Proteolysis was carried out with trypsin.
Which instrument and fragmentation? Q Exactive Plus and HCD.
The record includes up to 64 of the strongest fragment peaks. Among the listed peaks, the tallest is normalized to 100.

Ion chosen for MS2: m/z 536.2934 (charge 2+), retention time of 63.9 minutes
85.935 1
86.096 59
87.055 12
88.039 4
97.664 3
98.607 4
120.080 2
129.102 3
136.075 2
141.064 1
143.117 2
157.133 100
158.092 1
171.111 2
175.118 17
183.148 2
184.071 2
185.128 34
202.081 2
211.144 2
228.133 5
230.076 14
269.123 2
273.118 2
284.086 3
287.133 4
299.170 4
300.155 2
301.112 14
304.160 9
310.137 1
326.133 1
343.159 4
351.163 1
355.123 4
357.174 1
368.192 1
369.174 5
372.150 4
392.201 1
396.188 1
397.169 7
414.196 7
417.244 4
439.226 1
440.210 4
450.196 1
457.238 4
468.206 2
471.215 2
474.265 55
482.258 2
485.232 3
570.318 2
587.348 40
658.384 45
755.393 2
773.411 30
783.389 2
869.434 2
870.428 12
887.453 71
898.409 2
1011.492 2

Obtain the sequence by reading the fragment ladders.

From precursor m/z 536.2934 and charge 2+, the neutral mass comes to 1070.572 Da.

y ladder from the C-terminus, baseline water + proton = 19.018:
y1 175.118: +156.100 = R
y2 304.160: +129.042 = E
y3 417.244: +113.084 = L/I
y4 474.265: +57.021 = G
y5 587.348: +113.083 = L/I
y6 658.384: +71.036 = A
y7 773.411: +115.027 = D
y8 887.453: +114.042 = N
Gap between the last y ion and the whole peptide (MH+): 184.13 = a gap that fits A + L/I (order open)

Starting from a proton (1.007), the b series reads from the N-terminus:
b2 185.128: +184.121 = a gap that fits A + L/I (order open)
b3 299.170: +114.042 = N
b4 414.196: +115.026 = D
b5 485.232: +71.036 = A

That gives [184.121]NDALGLER; these steps do not settle the rest. L is written for L/I.

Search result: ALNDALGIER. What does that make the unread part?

184.121 Da is AL, whose residues add up to 184.121.
The peptide's calculated mass is 1070.572 Da.

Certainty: 99%
Ions assigned: 175.118 (y1) | 304.160 (y2) | 417.244 (y3) | 474.265 (y4) | 587.348 (y5) | 658.384 (y6) | 773.411 (y7) | 887.453 (y8) | 185.128 (b2) | 299.170 (b3) | 414.196 (b4) | 485.232 (b5) | 158.092 (y1-NH3) | 287.133 (y2-NH3) | 457.238 (y4-NH3) | 570.318 (y5-NH3) | 755.393 (y7-H2O) | 870.428 (y8-NH3) | 396.188 (b4-H2O) | 397.169 (b4-NH3) | 468.206 (b5-NH3) | 157.133 (a2) | 143.117 (LG-CO internal) | 171.111 (LG internal) | 202.081 (ND-CO internal) | 228.133 (LN internal) | 230.076 (ND internal) | 300.155 (DAL internal) | 301.112 (NDA internal) | 343.159 (LND internal) | 357.174 (DALG internal) | 86.096 (imm(L/I)) | 87.055 (imm(N)) | 88.039 (imm(D))